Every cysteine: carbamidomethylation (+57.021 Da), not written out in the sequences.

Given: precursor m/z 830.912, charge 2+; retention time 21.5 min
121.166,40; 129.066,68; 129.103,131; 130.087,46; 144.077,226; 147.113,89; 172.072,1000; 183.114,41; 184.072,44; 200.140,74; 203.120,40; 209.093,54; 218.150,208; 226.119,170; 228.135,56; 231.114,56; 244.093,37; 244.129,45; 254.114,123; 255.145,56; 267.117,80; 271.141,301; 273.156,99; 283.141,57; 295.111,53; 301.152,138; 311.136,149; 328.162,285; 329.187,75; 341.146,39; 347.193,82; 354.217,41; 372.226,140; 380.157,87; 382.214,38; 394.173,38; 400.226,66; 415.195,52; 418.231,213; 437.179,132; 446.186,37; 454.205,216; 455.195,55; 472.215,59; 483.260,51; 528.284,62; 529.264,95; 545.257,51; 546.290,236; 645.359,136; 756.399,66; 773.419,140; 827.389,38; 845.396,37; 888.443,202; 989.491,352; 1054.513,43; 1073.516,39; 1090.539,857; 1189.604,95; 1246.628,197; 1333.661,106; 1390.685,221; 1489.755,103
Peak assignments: 129.103: y1-H2O | 130.087: y1-NH3 | 144.077: a1 | 147.113: y1 | 172.072: b1 | 200.140: y2-H2O | 218.150: y2 | 226.119: int VGS-H2O | 228.135: int QV | 244.093: int DQ | 244.129: int VGS | 254.114: b2-NH3 | 271.141: b2 | 301.152: int VGSG | 311.136: b3-NH3 | 328.162: b3 | 347.193: y3 | 415.195: b4 | 418.231: y4 | 446.186: int TTDQ | 454.205: b5-H2O | 472.215: b5 | 528.284: y5-H2O | 529.264: y5-NH3 | 546.290: y5 | 645.359: y6 | 773.419: y7 | 888.443: y8 | 989.491: y9 | 1073.516: y10-NH3 | 1090.539: y10 | 1189.604: y11 | 1246.628: y12 | 1333.661: y13 | 1390.685: y14 | 1489.755: y15
Shortlist:
1. [Carbamyl]-QVGSGVTTDQVQAEAK (90%)
Elemental formula: C67H113N21O28 | Theoretical neutral mass: 1659.8064 Da | Bonds covered: 15 of 15 | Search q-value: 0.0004 | Precursor neutral mass: 1659.809 Da | Residues the ladder does not order: none

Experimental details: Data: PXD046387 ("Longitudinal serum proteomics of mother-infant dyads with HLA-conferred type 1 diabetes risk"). Source organism: Homo sapiens. Serum proteomes were profiled longitudinally in mother-infant dyads with HLA-conferred type 1 diabetes susceptibility, where infants were weaned to extensively hydrolyzed or regular infant formula. Maternal samples were taken in pregnancy, at delivery and postpartum, and infant samples from cord blood onward, to study feeding effects, dyad correlations and perinatal and age-related changes. Recorded for this sample: material: serum; clinical group: HLA-conferred type 1 diabetes risk. Digestion was done with trypsin. MS/MS on Q Exactive HF, fragmentation by HCD.